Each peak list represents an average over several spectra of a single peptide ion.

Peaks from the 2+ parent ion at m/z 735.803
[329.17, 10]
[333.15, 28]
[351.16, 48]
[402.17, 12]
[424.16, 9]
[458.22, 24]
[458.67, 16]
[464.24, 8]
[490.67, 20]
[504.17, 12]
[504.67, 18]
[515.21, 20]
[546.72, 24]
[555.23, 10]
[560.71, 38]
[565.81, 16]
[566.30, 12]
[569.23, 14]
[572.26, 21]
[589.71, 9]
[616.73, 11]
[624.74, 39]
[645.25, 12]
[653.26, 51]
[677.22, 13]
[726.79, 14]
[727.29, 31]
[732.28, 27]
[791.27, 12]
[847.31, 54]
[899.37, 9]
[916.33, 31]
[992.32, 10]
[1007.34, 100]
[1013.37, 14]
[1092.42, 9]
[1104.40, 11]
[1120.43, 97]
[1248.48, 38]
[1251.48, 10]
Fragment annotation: 329.17 b(3), 333.15 y(3)-H2O, 351.16 y(3), 402.17 int. C[Carbamidomethyl]LQ, 424.16 b(7)^2, 458.22 b(4), 464.24 y(4), 504.17 b(8)^2, 555.23 b(5)-NH3, 560.71 b(9)^2, 572.26 b(5), 624.74 b(10)^2, 653.26 b(11)^2, 726.79 prec-H2O^2, 732.28 b(6), 847.31 b(7), 1007.34 b(8), 1013.37 y(8), 1092.42 a(9), 1120.43 b(9), 1248.48 b(10)
Match: KEAENC[Carbamidomethyl]DC[Carbamidomethyl]LQGF (99%)
Mods: carbamidomethylation on C6 and carbamidomethylation on C8 | Intensity explained: 69% | Stretches of unproven order: K1-A3

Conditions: Material from Zea mays was analysed. Peptides were fragmented with CID.